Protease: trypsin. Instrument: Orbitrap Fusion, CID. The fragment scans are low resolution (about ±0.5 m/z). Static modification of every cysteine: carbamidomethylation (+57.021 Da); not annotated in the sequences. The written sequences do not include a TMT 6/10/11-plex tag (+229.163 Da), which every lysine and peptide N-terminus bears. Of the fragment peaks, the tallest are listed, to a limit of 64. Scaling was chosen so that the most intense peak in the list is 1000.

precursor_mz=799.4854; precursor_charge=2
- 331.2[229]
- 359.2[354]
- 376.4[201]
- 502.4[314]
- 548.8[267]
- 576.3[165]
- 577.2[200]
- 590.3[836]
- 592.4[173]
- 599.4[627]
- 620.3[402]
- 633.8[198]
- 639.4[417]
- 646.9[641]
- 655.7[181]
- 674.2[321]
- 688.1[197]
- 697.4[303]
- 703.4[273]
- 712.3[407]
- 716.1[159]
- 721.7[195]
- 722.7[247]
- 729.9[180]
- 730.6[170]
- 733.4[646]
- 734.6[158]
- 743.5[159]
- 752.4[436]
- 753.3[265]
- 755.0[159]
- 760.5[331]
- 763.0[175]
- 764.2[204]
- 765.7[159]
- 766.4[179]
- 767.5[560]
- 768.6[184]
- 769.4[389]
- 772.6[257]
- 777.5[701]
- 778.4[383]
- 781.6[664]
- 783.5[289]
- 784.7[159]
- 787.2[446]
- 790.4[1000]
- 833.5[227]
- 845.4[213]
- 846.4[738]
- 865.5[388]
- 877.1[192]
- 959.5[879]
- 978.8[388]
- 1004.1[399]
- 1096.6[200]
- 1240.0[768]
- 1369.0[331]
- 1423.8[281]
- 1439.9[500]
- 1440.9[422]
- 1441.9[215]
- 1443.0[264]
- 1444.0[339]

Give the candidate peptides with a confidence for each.
EGGFLLLHTLLR
Confidence: 99%

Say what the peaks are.
331.2: a1
359.2: b1
502.4: y4
548.8: b8++
599.4: b9++
620.3: b4
639.4: y5
733.4: b5
734.6: b5 isotope
752.4: y6
753.3: y6 isotope
790.4: precursor-H2O++
846.4: b6
865.5: y7
959.5: b7
978.8: y8
1096.6: b8
1423.8: b11

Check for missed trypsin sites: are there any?
No.

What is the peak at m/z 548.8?
m/z 548.8 is due to b8++, that is, the first 8 residues (EGGFLLLH), charge 2+.